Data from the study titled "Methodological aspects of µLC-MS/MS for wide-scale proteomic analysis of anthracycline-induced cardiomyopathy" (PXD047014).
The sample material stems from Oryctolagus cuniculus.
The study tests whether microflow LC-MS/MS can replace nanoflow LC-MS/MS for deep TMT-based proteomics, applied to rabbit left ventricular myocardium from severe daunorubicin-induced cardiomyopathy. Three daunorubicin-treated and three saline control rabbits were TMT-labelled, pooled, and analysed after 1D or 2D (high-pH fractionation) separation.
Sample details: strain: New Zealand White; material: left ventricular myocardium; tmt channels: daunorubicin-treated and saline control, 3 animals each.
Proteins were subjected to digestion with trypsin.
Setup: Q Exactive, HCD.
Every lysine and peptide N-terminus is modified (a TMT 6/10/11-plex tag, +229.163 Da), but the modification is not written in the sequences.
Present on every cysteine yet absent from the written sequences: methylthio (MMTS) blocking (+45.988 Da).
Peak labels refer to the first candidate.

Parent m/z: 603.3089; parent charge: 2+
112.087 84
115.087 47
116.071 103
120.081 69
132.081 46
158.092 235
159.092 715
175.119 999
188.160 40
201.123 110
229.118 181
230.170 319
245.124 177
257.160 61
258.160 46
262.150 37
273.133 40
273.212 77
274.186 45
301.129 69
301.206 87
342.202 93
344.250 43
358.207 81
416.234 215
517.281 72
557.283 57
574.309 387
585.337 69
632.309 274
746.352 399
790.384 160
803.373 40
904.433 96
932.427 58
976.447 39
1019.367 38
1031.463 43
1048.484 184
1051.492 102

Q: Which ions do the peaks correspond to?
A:
| m/z | ion |
|---|---|
| 175.119 | y1 |
| 274.186 | y2 |
| 574.309 | y4 |
| 790.384 | y6 |
| 301.206 | b1 |
| 416.234 | b2 |
| 517.281 | b3 |
| 632.309 | b4 |
| 746.352 | b5 |
| 932.427 | b6 |
| 158.092 | y1-NH3 |
| 257.160 | y2-NH3 |
| 557.283 | y4-NH3 |
| 273.212 | a1 |
| 904.433 | a6 |
| 273.133 | int(NW-CO) |
| 301.129 | int(NW) |
| 112.087 | imm(R-NH3) |
| 159.092 | imm(W) |
| 230.170 | whole tag |

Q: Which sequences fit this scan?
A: ADTDNWVR
Confidence: high

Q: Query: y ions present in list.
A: y1, y2, y4 and y6.

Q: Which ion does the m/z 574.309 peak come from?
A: The peak at m/z 574.309 is assigned to y4, which represents the last 4 residues (NWVR), charge 1+.

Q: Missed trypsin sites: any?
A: No missed cleavages.

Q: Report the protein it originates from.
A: Titin (Q28733), residues 1562 to 1569.